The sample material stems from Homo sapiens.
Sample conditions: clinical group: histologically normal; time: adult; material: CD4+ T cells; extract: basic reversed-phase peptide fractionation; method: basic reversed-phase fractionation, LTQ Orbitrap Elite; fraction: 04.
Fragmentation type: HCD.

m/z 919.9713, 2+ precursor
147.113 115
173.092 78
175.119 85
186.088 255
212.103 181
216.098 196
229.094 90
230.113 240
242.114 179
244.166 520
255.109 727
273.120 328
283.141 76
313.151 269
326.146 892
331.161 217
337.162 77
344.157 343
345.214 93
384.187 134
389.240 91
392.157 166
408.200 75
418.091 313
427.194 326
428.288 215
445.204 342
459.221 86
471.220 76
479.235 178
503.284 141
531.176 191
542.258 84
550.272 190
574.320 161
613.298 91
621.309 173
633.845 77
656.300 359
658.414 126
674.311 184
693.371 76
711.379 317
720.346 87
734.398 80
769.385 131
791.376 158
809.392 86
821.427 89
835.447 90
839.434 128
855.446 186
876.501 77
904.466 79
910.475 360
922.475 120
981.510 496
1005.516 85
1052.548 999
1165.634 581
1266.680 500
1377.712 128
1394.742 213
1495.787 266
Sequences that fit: {"[Carbamyl]-AASATQTIAAAQHAASTPK": "firm, 99%"}
Modified residues: carbamylation on the N-terminus
Formula: C76H127N25O28
Mass error: -0.1 ppm
Backbone bonds with an ion: 16 of 18
Protein match: Talin-1 (TLN1, Q9Y490)
Position in protein: 925-943
Organism: Homo sapiens
Peak identities: 147.113 [y_1], 173.092 [AT internal], 186.088 [b_2], 212.103 [TQ-H2O internal], 230.113 [TQ internal], 244.166 [y_2], 255.109 [b_3-H2O], 273.120 [b_3], 313.151 [TQT-H2O internal], 326.146 [b_4-H2O], 331.161 [TQT internal], 337.162 [AQH internal], 344.157 [b_4], 345.214 [y_3], 408.200 [AAQH internal], 427.194 [b_5-H2O], 445.204 [b_5], 503.284 [y_5], 574.320 [y_6], 633.845 [y_13^2], 656.300 [b_7-H2O], 674.311 [b_7], 693.371 [y_7-H2O], 711.379 [y_7], 769.385 [b_8-H2O], 821.427 [y_8-H2O], 839.434 [y_8], 910.475 [y_9], 981.510 [y_10], 1052.548 [y_11], 1165.634 [y_12], 1266.680 [y_13], 1377.712 [y_14-NH3], 1394.742 [y_14], 1495.787 [y_15]